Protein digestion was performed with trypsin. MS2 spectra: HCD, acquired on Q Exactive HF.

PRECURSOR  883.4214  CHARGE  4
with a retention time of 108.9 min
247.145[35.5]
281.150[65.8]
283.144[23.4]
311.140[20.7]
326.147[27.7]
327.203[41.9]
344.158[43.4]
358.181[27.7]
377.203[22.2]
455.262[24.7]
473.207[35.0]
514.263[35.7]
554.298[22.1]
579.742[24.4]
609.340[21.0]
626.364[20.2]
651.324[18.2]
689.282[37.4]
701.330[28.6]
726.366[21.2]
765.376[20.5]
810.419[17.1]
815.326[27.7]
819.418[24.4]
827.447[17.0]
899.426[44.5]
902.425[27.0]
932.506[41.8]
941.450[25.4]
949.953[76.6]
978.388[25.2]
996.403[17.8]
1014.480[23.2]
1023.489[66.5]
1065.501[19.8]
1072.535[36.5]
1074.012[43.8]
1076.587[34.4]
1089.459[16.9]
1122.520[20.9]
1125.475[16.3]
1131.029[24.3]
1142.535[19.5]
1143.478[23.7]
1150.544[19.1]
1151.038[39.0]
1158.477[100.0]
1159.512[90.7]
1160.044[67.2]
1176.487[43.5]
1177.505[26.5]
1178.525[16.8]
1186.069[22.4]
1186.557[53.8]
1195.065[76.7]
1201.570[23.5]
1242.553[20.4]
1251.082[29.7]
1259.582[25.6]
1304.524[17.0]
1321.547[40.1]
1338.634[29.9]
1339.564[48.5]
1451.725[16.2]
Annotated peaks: -
Putative peptide: none found
Observed mass: 3529.656 Da